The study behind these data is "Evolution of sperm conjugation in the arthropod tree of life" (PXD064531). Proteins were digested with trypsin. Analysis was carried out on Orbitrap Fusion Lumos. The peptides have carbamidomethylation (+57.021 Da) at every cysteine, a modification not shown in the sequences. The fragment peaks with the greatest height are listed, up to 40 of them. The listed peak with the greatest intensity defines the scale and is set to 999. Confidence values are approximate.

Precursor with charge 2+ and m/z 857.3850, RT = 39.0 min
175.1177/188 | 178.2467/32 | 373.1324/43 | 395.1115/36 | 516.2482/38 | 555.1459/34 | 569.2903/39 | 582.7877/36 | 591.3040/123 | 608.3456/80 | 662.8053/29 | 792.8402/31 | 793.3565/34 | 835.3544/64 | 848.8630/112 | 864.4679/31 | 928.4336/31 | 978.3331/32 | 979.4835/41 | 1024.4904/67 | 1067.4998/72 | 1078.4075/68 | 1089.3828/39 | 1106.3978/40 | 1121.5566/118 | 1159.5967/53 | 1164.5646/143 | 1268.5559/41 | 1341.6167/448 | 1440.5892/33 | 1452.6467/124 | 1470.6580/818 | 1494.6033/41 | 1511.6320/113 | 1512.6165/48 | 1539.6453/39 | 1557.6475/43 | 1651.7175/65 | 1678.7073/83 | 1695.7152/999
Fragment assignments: {"175.1177": "y1+ +R", "608.3456": "y6+", "864.4679": "y8+ +QQ", "1159.5967": "y11+ +PPT", "1470.6580": "y13+ +E[+21.9819]C", "793.3565": "y14++ +D", "395.1115": "b3+ +QDE[+21.9819]", "555.1459": "b4+ +C", "1106.3978": "b9+", "1539.6453": "b14+", "1452.6467": "y13-H2O+", "1089.3828": "b9-NH3+", "848.8630": "p-NH3++"}
Rank 1: QDECPPTQQPPPAAR, carrying a sodium ion in place of a proton (+21.982 Da) at an undetermined site
Probability correct: 0.90
Next best: none
Protein match: Uncharacterized protein (g.33582, A0A1B6FRK8); Precursor neutral mass: 1712.755 Da